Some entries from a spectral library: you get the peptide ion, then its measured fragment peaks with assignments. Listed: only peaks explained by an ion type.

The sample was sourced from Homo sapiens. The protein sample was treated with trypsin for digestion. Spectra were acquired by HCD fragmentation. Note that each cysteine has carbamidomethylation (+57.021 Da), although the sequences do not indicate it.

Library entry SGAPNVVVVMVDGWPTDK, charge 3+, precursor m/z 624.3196
129.103 : 9 <y1-H2O>; 145.061 : 11 <b2>; 147.113 : 5 <y1>; 159.092 : 19 <immonium W>; 203.122 : 17 <internal-VM-CO>; 212.104 : 23 <internal-PN>;
216.097 : 7 <b3>; 231.116 : 9 <internal-VM>; 262.140 : 14 <y2>; 311.172 : 28 <internal-PNV>; 314.135 : 11 <internal-PTD>; 359.136 : 8 <internal-DGW>;
363.189 : 4 <y3>; 410.241 : 17 <internal-PNVV>; 427.198 : 5 <b5>; 442.232 : 20 <y4-H2O>; 460.242 : 100 <y4>; 509.240 : 9 <b6-NH3>;
509.310 : 12 <internal-PNVVV>; 526.265 : 33 <b6>; 607.322 : 4 <b7-H2O>; 646.322 : 4 <y5>; 703.344 : 40 <y6>; 707.378 : 10 <b8-NH3>;
724.400 : 36 <b8>; 806.438 : 8 <b9-NH3>; 818.369 : 44 <y7>; 823.469 : 26 <b9>; 917.440 : 39 <y8>; 954.510 : 7 <b10>;
1048.475 : 23 <y9>; 1147.550 : 8 <y10>; 1246.616 : 4 <y11>
Probability: 99%

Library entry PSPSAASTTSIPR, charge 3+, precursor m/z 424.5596
157.098 : 48 <a2>; 159.077 : 6 <internal-SA>; 167.082 : 12 <b2-H2O>; 175.120 : 15 <y1>; 185.093 : 42 <b2>; 189.088 : 5 <internal-ST>;
201.124 : 5 <internal-SI>; 238.120 : 18 <internal-PSA-H2O>; 255.146 : 24 <y2-NH3>; 256.129 : 29 <internal-PSA>; 272.173 : 49 <y2>; 327.168 : 25 <internal-PSAA>;
343.163 : 6 <internal-SPSA>; 369.180 : 7 <b4>; 385.258 : 24 <y3>; 414.200 : 11 <internal-PSAAS>; 422.204 : 13 <b5-H2O>; 440.216 : 21 <b5>;
472.289 : 100 <y4>; 493.243 : 10 <b6-H2O>; 511.253 : 20 <b6>; 573.338 : 61 <y5>; 580.275 : 11 <b7-H2O>; 674.384 : 18 <y6>;
761.424 : 8 <y7>
Probability: 99%

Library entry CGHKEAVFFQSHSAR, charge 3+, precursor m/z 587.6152
101.072 : 12 <immonium Q>; 110.072 : 46 <immonium H>; 120.081 : 97 <immonium F>; 175.119 : 14 <y1>; 225.099 : 7 <internal-SH>; 235.627 : 13 <y4++>;
246.156 : 5 <y2>; 267.148 : 10 <internal-FF-CO>; 276.134 : 8 <internal-FQ>; 279.143 : 16 <y5++>; 295.145 : 6 <internal-FF>; 333.188 : 29 <y3>;
334.166 : 6 <y6-H2O++>; 334.661 : 12 <y6-NH3++>; 342.150 : 8 <b6++>; 343.171 : 9 <y6++>; 355.118 : 21 <b3>; 391.683 : 15 <b7++>;
416.707 : 20 <y7++>; 465.219 : 19 <b8++>; 470.247 : 41 <y4>; 490.240 : 12 <y8++>; 515.263 : 21 <y13+++>; 534.272 : 5 <y14+++>;
538.754 : 11 <b9++>; 539.260 : 13 <b9++ 13C>; 557.279 : 100 <y5>; 575.298 : 6 <y10++>; 581.610 : 17 <precursor-H2O+++>; 581.943 : 27 <precursor-NH3+++>;
639.817 : 7 <y11++>; 667.331 : 8 <y6-H2O>; 668.311 : 22 <y6-NH3>; 683.294 : 21 <b6>; 685.338 : 74 <y6>; 703.861 : 11 <y12++>;
782.361 : 36 <b7>; 815.377 : 6 <y7-NH3>; 816.384 : 6 <y7-NH3 13C>; 832.405 : 54 <y7>; 929.429 : 28 <b8>; 962.442 : 6 <y8-NH3>;
979.476 : 24 <y8>; 1076.495 : 9 <b9>
Probability: 99%

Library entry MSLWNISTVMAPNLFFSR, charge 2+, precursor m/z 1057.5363
159.093 : 15 <immonium W>; 175.120 : 5 <y1>; 201.071 : 3 <b2-H2O>; 212.104 : 3 <internal-PN>; 219.080 : 3 <b2>; 228.135 : 3 <internal-NI>;
262.151 : 3 <y2>; 301.131 : 17 <internal-WN>; 314.154 : 22 <b3-H2O>; 332.163 : 7 <b3>; 369.193 : 4 <internal-SLW-H2O>; 387.202 : 5 <internal-SLW>;
414.216 : 21 <internal-LWN>; 490.252 : 6 <a4>; 501.249 : 4 <internal-SLWN>; 518.245 : 16 <b4>; 556.289 : 5 <y4>; 615.262 : 17 <b5-NH3>;
632.294 : 6 <b5>; 728.345 : 20 <b6-NH3>; 745.376 : 22 <b6>; 880.472 : 76 <y7>; 951.504 : 42 <y8>; 1014.519 : 5 <b9-H2O>;
1082.547 : 78 <y9>; 1181.620 : 30 <y10>; 1282.672 : 41 <y11>; 1369.699 : 100 <y12>; 1482.778 : 23 <y13>; 1596.830 : 22 <y14>
Probability: 99%

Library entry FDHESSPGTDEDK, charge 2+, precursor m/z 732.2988
102.055 : 5 <immonium E>; 110.071 : 66 <immonium H>; 120.081 : 5 <immonium F>; 129.102 : 57 <y1-H2O>; 130.086 : 23 <y1-NH3>; 147.112 : 37 <y1>;
235.104 : 6 <a2>; 239.114 : 5 <internal-HE-CO>; 245.076 : 6 <internal-DE>; 249.097 : 7 <internal-HE-H2O>; 253.093 : 15 <internal-DH>; 262.140 : 36 <y2>;
267.108 : 26 <internal-HE>; 371.154 : 5 <internal-PGTD>; 373.170 : 17 <y3-H2O>; 382.147 : 24 <b3-H2O>; 391.181 : 7 <y3>; 400.160 : 50 <b3>;
501.207 : 15 <a4>; 506.207 : 8 <y4>; 529.202 : 43 <b4>; 592.242 : 5 <y11-H2O++>; 601.249 : 100 <y11++>; 607.258 : 4 <y5>;
615.223 : 7 <internal-PGTDED>; 616.229 : 16 <b5>; 658.764 : 19 <y12++>; 659.269 : 20 <y12++ 13C>; 664.270 : 16 <y6>; 685.260 : 25 <b6-H2O>;
703.265 : 18 <b6>; 723.290 : 49 <precursor-H2O++>; 743.316 : 7 <y7-H2O>; 761.330 : 64 <y7>; 848.354 : 25 <y8>; 935.392 : 71 <y9>;
1064.432 : 41 <y10>
Probability: 99%

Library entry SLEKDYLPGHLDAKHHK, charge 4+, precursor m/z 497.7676
110.072 : 75 <immonium H>; 129.103 : 82 <y1-H2O>; 130.087 : 13 <y1-NH3>; 136.077 : 19 <immonium Y>; 147.114 : 16 <y1>; 173.130 : 100 <a2>;
195.089 : 21 <internal-GH>; 201.125 : 26 <b2>; 240.136 : 25 <internal-EK-H2O>; 251.105 : 11 <internal-DY-CO>; 251.151 : 21 <internal-HL>; 258.145 : 11 <internal-EK>;
266.162 : 40 <y2-H2O>; 275.126 : 45 <internal-HH>; 279.099 : 10 <internal-DY>; 284.173 : 27 <y2>; 292.142 : 37 <internal-PGH>; 310.686 : 15 <y5++>;
366.180 : 11 <internal-HLD>; 403.222 : 17 <y3-H2O>; 405.228 : 19 <internal-LPGH>; 421.233 : 30 <y3>; 484.268 : 11 <y8-H2O++>; 493.274 : 23 <y8++>;
520.254 : 43 <internal-PGHLD>; 521.784 : 14 <y9++>; 536.238 : 10 <internal-EKDY>; 555.281 : 16 <b5-H2O>; 561.304 : 30 <y10-H2O++>; 570.310 : 43 <y10++>;
573.290 : 26 <b5>; 620.366 : 17 <y5>; 708.363 : 16 <a6>; 717.385 : 12 <y6-H2O>; 718.348 : 12 <b6-H2O>; 735.394 : 24 <y6>;
736.354 : 67 <b6>; 848.478 : 21 <y7>
Probability: 99%